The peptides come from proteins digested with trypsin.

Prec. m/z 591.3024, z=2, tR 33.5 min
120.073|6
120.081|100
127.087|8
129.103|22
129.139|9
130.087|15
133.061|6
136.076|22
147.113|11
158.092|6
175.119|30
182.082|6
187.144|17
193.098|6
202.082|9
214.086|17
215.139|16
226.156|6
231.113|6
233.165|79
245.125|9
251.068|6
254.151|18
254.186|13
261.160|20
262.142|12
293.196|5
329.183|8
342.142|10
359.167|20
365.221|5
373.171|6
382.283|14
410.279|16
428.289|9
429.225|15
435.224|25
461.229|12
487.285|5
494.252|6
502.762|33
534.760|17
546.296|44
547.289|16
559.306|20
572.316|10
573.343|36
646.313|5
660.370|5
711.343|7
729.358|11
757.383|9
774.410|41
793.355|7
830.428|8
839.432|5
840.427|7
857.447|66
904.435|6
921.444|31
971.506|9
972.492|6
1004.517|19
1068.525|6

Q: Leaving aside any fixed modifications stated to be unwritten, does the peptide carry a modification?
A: Yes, list oxidation on M3.

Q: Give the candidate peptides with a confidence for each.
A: LFM(ox)NLREDK (confidence 0.99)

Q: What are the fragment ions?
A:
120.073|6 [none]
120.081|100 [F immonium]
127.087|8 [none]
129.103|22 [y1-18]
129.139|9 [none]
130.087|15 [y1-17]
133.061|6 [none]
136.076|22 [none]
147.113|11 [y1]
158.092|6 [none]
175.119|30 [none]
182.082|6 [none]
187.144|17 [none]
193.098|6 [none]
202.082|9 [none]
214.086|17 [none]
215.139|16 [none]
226.156|6 [none]
231.113|6 [none]
233.165|79 [a2]
245.125|9 [none]
251.068|6 [none]
254.151|18 [none]
254.186|13 [none]
261.160|20 [b2]
262.142|12 [y2]
293.196|5 [none]
329.183|8 [none]
342.142|10 [none]
359.167|20 [none]
365.221|5 [none]
373.171|6 [y3-18]
382.283|14 [none]
410.279|16 [none]
428.289|9 [none]
429.225|15 [y7-64(2+)]
435.224|25 [none]
461.229|12 [y7(2+)]
487.285|5 [none]
494.252|6 [none]
502.762|33 [y8-64(2+)]
534.760|17 [y8(2+)]
546.296|44 [none]
547.289|16 [y4]
559.306|20 [prec-64(2+)]
572.316|10 [none]
573.343|36 [none]
646.313|5 [none]
660.370|5 [y5]
711.343|7 [none]
729.358|11 [none]
757.383|9 [y6-17]
774.410|41 [y6]
793.355|7 [none]
830.428|8 [none]
839.432|5 [none]
840.427|7 [none]
857.447|66 [y7-64]
904.435|6 [y7-17]
921.444|31 [y7]
971.506|9 [none]
972.492|6 [none]
1004.517|19 [y8-64]
1068.525|6 [y8]